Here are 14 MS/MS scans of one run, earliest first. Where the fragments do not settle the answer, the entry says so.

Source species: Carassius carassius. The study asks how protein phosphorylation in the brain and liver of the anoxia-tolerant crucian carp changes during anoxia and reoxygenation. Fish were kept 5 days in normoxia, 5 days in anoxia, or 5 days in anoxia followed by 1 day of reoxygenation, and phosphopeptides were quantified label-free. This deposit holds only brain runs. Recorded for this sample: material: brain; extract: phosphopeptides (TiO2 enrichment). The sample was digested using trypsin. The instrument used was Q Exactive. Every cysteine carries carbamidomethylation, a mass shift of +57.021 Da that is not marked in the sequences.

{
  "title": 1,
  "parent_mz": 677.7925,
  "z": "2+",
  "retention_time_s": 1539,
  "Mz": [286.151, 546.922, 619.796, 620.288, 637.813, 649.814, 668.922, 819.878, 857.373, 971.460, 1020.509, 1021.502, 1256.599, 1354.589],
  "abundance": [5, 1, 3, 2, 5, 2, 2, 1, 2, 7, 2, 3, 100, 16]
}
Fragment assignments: b2 = 286.151 | y8-H3PO4 = 971.460 | b7-H3PO4 = 857.373
Rank 1: REPS(+79.97)FEEQPR (60%)
Precursor neutral mass: 1353.570 Da

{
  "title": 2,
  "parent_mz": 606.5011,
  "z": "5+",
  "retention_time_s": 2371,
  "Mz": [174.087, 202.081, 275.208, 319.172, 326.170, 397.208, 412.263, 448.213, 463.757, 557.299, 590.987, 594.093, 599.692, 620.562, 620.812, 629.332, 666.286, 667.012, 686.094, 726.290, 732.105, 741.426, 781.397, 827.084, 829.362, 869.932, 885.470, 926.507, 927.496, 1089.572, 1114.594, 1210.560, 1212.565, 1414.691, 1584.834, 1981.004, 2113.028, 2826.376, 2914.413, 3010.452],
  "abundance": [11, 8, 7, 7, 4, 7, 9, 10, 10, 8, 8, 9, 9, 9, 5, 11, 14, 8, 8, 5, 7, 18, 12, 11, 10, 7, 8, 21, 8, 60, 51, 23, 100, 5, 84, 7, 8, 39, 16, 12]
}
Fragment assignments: y2 = 275.208 | y3 = 412.263 | y6 = 741.426 | y8 = 926.507 | y8++ = 463.757 | y9 = 1089.572 | y14 = 1584.834 | y16++ = 885.470 | y18+++ = 667.012 | y27 = 2914.413 | b2 = 202.081 | y18-H2O = 1981.004 | a2 = 174.087 | int PVE = 326.170 | int PVEA = 397.208
Rank 1: NSSYVHGGLDNN(+0.98)GKPVEAVYGQSEIHKK (75%); or NSSYVHGGLDN(+0.98)NGKPVEAVYGQSEIHKK (10%)
Protein: Ras GTPase-activating protein-binding protein 1-like (LOC113057821, A0A6P6L9A7); Precursor neutral mass: 3027.469 Da

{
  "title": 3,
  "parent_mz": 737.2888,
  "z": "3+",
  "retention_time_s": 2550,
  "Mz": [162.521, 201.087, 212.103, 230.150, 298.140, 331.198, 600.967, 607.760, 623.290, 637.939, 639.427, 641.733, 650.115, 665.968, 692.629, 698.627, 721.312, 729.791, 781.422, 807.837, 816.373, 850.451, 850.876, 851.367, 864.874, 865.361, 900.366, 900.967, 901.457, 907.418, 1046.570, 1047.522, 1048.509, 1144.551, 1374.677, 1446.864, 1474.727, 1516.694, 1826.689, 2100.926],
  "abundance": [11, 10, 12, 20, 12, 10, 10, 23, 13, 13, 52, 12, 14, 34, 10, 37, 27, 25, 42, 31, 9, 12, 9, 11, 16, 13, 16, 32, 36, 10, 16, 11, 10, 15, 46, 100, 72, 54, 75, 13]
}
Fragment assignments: y6 = 721.312 | y10++ = 607.760 | y12++ = 729.791 | y14++ = 807.837 | b2 = 201.087 | y11-H3PO4++ = 623.290 | y14-H3PO4 = 1516.694
Rank 1: EAIS(+79.97)N(+0.98)GVDES(+79.97)PTKDESSQR (90%)
PTMs: phosphorylation on S4, deamidation on N5 and phosphorylation on S10; Explained intensity: 18%; Precursor neutral mass: 2208.845 Da

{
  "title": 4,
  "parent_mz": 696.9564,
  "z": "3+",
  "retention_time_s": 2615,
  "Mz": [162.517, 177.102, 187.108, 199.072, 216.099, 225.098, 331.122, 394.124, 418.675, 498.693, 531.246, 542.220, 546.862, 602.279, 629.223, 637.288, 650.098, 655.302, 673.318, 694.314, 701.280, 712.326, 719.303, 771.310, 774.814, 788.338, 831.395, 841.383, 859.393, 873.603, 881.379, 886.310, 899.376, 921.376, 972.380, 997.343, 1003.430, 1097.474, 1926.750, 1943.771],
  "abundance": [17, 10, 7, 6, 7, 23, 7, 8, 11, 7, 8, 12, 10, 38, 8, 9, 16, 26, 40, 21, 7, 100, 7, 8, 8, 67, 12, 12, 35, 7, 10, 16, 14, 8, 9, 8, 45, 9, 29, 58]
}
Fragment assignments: y5 = 629.223 | y8 = 886.310 | b2 = 225.098 | b5 = 542.220 | b6 = 655.302 | b7 = 712.326 | b8 = 859.393 | y5-H3PO4 = 531.246 | y6-H3PO4 = 602.279 | y7-H3PO4 = 673.318 | y8-H3PO4 = 788.338 | y9-NH3 = 997.343 | y10-H3PO4 = 1003.430 | b6-H2O = 637.288 | b7-H2O = 694.314 | b8-H2O = 841.383 | a8 = 831.395 | int QS = 216.099 | int SQD = 331.122
Rank 1: SHTDTLGFQSQDAAS(+79.97)GEEK as its M+1 isotope (99%)
PTMs: phosphorylation on S15; Explained intensity: 65%; Protein: Microtubule-associated protein (LOC113116631, A0A6P6R6I7); Precursor neutral mass: 2087.847 Da (M+1 peak)

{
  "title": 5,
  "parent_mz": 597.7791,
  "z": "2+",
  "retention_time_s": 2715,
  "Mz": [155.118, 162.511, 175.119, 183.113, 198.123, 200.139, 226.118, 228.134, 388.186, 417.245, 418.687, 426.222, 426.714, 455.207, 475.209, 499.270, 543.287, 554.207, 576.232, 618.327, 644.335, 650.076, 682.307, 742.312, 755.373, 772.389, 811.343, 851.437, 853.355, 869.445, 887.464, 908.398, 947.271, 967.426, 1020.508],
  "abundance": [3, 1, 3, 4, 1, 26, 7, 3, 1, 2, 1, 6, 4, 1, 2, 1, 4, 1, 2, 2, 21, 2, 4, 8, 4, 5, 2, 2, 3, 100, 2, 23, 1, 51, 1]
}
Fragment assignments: y1 = 175.119 | y3 = 417.245 | y6 = 742.312 | y8 = 967.426 | b2 = 228.134 | y5-H3PO4 = 543.287 | y6-H3PO4 = 644.335 | y7-H3PO4 = 772.389 | y8-H3PO4 = 869.445 | y8-H2O++ = 475.209 | a2 = 200.139 | int PQ-CO = 198.123 | int PQ = 226.118
Rank 1: NLPQTGS(+79.97)LER (90%); or NLPQT(+79.97)GSLER (5%)
PTMs: phosphorylation on S7; Explained intensity: 76%; Protein: non-specific serine/threonine protein kinase (LOC113077355, A0A6P6N8M0); Precursor neutral mass: 1193.544 Da; Peptide ends: one end was not made by the enzyme

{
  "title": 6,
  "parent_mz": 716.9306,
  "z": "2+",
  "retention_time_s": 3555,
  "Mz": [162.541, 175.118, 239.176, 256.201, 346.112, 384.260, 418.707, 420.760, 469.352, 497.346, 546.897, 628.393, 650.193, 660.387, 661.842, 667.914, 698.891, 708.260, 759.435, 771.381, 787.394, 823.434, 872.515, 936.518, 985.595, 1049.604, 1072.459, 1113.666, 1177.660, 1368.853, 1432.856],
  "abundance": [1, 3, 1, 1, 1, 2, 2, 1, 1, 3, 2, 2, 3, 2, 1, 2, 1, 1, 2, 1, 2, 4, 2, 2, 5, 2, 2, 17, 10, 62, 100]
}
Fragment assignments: y1 = 175.118 | y7 = 823.434 | y8 = 936.518 | y9 = 1049.604 | y11 = 1177.660 | y12++ = 660.387 | b2 = 256.201 | b4 = 384.260 | b5 = 497.346 | y7-CH4SO = 759.435 | y8-CH4SO = 872.515 | y11-CH4SO = 1113.666 | y12-CH4SO++ = 628.393 | b2-NH3 = 239.176 | a5 = 469.352 | precursor = 1432.856
Rank 1: LK(+14.02)GAILTTM(+15.99)LVSR (40%)
Precursor neutral mass: 1431.847 Da

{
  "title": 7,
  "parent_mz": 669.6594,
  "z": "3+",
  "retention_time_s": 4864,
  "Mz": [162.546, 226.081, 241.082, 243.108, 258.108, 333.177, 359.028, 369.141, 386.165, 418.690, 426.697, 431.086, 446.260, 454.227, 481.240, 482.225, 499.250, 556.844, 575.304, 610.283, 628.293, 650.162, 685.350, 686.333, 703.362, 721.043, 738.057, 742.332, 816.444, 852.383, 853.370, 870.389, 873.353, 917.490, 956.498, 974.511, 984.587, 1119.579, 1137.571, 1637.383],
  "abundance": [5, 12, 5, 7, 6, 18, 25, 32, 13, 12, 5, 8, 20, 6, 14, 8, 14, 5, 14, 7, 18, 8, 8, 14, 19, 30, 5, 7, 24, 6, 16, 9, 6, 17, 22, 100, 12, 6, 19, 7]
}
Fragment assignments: none
Rank 1: none found
Precursor neutral mass: 2005.956 Da

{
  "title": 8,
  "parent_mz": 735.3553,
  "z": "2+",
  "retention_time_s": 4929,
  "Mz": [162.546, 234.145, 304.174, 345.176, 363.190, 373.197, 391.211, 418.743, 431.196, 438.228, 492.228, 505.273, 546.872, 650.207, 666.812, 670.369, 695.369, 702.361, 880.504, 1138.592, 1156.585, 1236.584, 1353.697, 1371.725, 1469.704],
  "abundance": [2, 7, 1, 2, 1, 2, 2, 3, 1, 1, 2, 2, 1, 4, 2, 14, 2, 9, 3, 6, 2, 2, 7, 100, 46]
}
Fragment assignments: y2 = 234.145 | y3 = 363.190 | y4 = 492.228 | y6 = 702.361 | b2 = 304.174 | b3 = 391.211 | b10 = 1236.584 | y3-H2O = 345.176 | b3-H2O = 373.197 | b6-H3PO4 = 670.369 | b8-H3PO4 = 880.504 | b9-H3PO4++ = 505.273 | b10-H3PO4 = 1138.592 | precursor = 1469.704
Rank 1: RFSPLS(+79.97)PLEESK (95%); or RFS(+79.97)PLSPLEESK (5%)
PTMs: phosphorylation on S6; Explained intensity: 44%; Precursor neutral mass: 1468.696 Da; Peptide ends: one end was not made by the enzyme

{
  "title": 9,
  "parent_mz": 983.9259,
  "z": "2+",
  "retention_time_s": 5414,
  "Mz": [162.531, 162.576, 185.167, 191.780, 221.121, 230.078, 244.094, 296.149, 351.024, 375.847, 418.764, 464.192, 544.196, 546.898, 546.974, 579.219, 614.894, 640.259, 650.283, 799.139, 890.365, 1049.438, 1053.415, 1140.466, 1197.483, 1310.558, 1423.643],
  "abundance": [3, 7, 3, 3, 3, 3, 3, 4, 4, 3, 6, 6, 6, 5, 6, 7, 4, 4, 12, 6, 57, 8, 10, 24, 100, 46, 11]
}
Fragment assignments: y3 = 464.192 | y4 = 579.219 | y7 = 890.365 | y8 = 1053.415 | y9 = 1140.466 | y10 = 1197.483 | y11 = 1310.558 | y12 = 1423.643 | b2 = 230.078 | b5 = 544.196 | b6-NH3 = 640.259 | int NE = 244.094
Rank 1: DNNEALLGSYPVDDECR (99%)
PTMs: only the fixed ones; Explained intensity: 78%; Protein: Tubulin-folding cofactor B isoform X1 (tbcb, A0A6P6LQF4); Precursor neutral mass: 1965.837 Da; Peptide ends: one end was not made by the enzyme

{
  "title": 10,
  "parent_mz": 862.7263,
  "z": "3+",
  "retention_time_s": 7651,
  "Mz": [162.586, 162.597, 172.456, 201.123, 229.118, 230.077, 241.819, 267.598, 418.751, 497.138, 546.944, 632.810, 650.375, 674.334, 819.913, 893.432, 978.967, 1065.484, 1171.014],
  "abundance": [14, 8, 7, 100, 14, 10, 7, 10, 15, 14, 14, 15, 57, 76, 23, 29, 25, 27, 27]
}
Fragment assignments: y6 = 674.334 | y15++ = 893.432 | y17++ = 978.967 | b2 = 229.118 | y21-NH3++ = 1171.014 | a2 = 201.123 | int DN = 230.077
Rank 1: DIDNN(+0.98)GGNFFLDFENAKPTEAEK (45%); or DIDN(+0.98)NGGNFFLDFENAKPTEAEK (10%)
Precursor neutral mass: 2585.157 Da

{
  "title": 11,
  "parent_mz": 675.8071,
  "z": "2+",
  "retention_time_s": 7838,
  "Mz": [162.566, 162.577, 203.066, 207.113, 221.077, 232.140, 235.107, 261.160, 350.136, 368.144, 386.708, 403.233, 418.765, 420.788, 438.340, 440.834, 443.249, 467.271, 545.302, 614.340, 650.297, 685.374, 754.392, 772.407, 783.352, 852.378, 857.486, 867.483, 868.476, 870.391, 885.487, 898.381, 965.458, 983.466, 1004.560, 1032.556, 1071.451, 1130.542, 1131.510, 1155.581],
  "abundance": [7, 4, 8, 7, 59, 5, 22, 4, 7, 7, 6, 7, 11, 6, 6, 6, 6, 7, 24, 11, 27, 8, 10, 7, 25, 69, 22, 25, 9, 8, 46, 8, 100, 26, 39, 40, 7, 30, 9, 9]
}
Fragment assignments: y2 = 221.077 | y3 = 368.144 | b6 = 783.352 | b7 = 870.391 | b8 = 983.466 | b9 = 1130.542 | y2-H2O = 203.066 | y3-H2O = 350.136 | b4-H3PO4 = 467.271 | b5-H3PO4 = 614.340 | b6-H3PO4 = 685.374 | b7-H3PO4 = 772.407 | b7-H2O = 852.378 | b7-H3PO4++ = 386.708 | b8-H3PO4 = 885.487 | b8-H2O = 965.458 | b8-H3PO4++ = 443.249 | b9-H3PO4 = 1032.556 | int FS-CO = 207.113 | int FS = 235.107 | int LF = 261.160
Rank 1: LRQS(+79.97)FASLFSD (99%)
PTMs: phosphorylation on S4; Explained intensity: 67%; Protein: Synapsin-3 (syn3, A0A6P6K4U1); Precursor neutral mass: 1349.600 Da; Peptide ends: one end was not made by the enzyme

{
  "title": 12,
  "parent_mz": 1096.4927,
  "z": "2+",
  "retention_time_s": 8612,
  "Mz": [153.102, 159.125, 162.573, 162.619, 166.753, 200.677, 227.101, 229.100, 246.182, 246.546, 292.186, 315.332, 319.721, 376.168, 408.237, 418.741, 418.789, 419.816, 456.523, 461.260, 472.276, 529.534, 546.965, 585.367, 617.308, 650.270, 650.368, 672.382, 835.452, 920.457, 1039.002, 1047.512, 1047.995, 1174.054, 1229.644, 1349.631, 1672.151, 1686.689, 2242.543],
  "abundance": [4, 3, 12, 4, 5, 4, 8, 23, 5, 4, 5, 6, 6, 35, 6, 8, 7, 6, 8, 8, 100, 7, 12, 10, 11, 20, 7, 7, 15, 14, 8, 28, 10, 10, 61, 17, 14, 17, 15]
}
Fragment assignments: y2 = 246.182 | y4 = 472.276 | y5 = 585.367 | y6 = 672.382 | y7 = 835.452 | b2 = 229.100 | b3 = 376.168 | b5 = 617.308 | y12-H3PO4 = 1349.631 | y14-NH3 = 1686.689 | precursor-H3PO4++ = 1047.512 | int PE = 227.101
Rank 1: PMFIQQGS(+79.97)CDIYSLPEVK (98%)
PTMs: phosphorylation on S8; Explained intensity: 50%; Precursor neutral mass: 2190.971 Da

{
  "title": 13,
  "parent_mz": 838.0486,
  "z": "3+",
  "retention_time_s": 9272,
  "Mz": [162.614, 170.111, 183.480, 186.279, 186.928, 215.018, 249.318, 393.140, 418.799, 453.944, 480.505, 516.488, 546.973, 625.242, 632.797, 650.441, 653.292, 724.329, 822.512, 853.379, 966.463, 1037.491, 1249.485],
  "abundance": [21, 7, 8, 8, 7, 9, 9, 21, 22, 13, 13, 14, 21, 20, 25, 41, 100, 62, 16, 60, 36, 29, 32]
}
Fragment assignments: y5 = 653.292 | y6 = 724.329 | y7 = 853.379 | y8 = 966.463 | y9 = 1037.491 | b11 = 1249.485 | b11++ = 625.242 | b12-H3PO4++ = 632.797
Rank 1: SNEHVTES(+79.97)VADLLALEAPMDYK (35%); or S(+79.97)NEHVTESVADLLALEAPMDYK (30%); or SNEHVT(+79.97)ESVADLLALEAPMDYK (25%)
Precursor neutral mass: 2511.124 Da

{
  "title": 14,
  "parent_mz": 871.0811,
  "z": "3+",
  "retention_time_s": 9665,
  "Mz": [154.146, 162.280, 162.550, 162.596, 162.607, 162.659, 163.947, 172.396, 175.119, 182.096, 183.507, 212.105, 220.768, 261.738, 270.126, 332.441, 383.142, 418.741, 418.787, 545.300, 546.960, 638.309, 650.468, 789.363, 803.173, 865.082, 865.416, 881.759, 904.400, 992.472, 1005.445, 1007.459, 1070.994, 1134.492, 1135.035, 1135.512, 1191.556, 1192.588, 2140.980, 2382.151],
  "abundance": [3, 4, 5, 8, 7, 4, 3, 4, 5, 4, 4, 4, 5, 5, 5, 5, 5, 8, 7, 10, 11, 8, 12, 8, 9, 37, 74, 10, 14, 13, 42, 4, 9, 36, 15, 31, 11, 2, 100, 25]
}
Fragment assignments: y1 = 175.119 | y5 = 545.300 | y7 = 789.363 | y8 = 904.400 | y9 = 1005.445 | y10 = 1134.492 | y20 = 2140.980 | y20++ = 1070.994 | y21++ = 1135.035 | y22 = 2382.151 | y22++ = 1191.556 | b2-H2O = 212.105 | precursor-H2O+++ = 865.082 | precursor-NH3+++ = 865.416
Rank 1: QTLQSATVEAIEAIETDEDGEAIR with a sodium ion in place of a proton (+21.982 Da) (unlocalised) (40%)
Precursor neutral mass: 2610.221 Da